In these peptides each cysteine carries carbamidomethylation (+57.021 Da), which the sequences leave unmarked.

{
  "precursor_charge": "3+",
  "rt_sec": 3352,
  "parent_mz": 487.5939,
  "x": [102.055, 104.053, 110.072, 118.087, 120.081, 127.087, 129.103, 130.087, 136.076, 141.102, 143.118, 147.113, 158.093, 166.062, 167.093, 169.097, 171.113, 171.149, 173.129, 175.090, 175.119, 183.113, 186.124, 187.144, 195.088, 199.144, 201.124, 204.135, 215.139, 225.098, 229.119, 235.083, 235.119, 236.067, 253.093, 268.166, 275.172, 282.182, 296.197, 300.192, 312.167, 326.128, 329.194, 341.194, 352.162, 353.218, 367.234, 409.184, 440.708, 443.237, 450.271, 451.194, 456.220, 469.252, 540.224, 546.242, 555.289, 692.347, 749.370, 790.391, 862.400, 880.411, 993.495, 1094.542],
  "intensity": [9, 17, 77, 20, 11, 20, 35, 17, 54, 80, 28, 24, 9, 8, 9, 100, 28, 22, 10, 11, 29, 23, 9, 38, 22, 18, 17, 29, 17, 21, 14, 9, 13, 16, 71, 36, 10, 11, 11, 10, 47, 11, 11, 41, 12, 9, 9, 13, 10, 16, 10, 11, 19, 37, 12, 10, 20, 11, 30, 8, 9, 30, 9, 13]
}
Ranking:
  PAVVTIMGHVDHGK (99%)
Modified residues: none; Chemical formula: C64H105N19O18S; Precursor mass error: -0.5 ppm; Share of listed intensity explained: 72%; Cleavages seen: 12 of 13; Protein match: Translation initiation factor IF-2 (infB, P65133); Taxon: Staphylococcus aureus
Peak identities: y1+ +K 147.113, y2+ +G 204.135, y3+ +H 341.194, y4+ +D 456.220, y5+ +V 555.289, y6+ +H 692.347, y7+ +G 749.370, y8+ +M 880.411, y8++ 440.708, y9+ +I 993.495, y10+ +T 1094.542, b2+ +PA 169.097, b3+ +V 268.166, b4+ +V 367.234, y1-H2O+ 129.103, y1-NH3+ 130.087, y2-H2O+ 186.124, y8-H2O+ 862.400, b5-H2O+ 450.271, a2+ 141.102, internal AV-CO 143.118, internal GH-CO 167.093, internal AV 171.113, internal VV-CO 171.149, internal VT-CO 173.129, internal VT-H2O 183.113, internal TI-CO 187.144, internal GH 195.088, internal VV 199.144, internal VT 201.124, internal TI 215.139, internal DH-CO 225.098, internal DH 253.093, internal VVT-H2O 282.182, internal VVT 300.192, internal MGH 326.128, internal HVD 352.162, internal GHVD 409.184, M immonium 104.053, H immonium 110.072

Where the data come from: Sample origin: Staphylococcus aureus. Recorded for this sample: strain: SA191REV (sequence type 239); material: cells; medium: LB. For digestion, trypsin was used. Instrument used: Q Exactive HF.